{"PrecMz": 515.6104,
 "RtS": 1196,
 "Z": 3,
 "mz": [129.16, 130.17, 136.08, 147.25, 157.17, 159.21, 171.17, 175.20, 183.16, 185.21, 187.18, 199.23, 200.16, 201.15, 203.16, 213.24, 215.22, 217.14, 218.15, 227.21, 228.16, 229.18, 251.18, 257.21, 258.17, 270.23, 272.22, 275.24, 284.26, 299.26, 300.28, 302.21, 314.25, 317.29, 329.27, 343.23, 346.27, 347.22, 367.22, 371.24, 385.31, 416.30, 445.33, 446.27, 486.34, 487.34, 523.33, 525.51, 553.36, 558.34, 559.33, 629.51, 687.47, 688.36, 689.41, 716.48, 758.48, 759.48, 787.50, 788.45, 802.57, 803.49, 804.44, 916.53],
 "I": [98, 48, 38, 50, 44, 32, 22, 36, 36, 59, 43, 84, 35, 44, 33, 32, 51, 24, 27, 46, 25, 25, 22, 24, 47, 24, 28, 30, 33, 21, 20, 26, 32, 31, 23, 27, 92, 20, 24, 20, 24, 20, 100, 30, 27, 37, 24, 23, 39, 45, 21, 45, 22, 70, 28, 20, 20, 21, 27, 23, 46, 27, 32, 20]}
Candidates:
#1 VKEESDVEAIVAQK (confidence 99%)
Chemical formula: C66H113N17O25 | Monoisotopic mass: 1543.8094 Da | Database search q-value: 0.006 | Protein: Eukaryotic translation initiation factor 4 gamma isoform X1 (Eif4g, A0A7M7L987) | Protein positions: 937-950 | Organism: Apis mellifera | Neutral mass: 1543.809 Da | Order taken from the database: V1-E4, S5-D6
Ion assignments:
445.33: y_4
129.16: y_1-H2O
346.27: y_3
688.36: b_6
147.25: y_1
558.34: y_5
629.51: y_6
446.27: y_4 13C
275.24: y_2
689.41: b_6 13C
486.34: b_4
787.50: b_7
385.31: b_7-H2O^2
257.21: y_2-H2O
329.27: a_3 or y_3-NH3
559.33: y_5 13C
758.48: y_7
916.53: b_8

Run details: Derived from Apis mellifera. Sample details: material: hemocytes; extract: cell-surface tryptic shaving peptides. Cleavage enzyme: trypsin. The instrument in this experiment was Orbitrap Exploris 240; ions were fragmented by HCD. The fragment scans are low resolution (about ±0.5 m/z).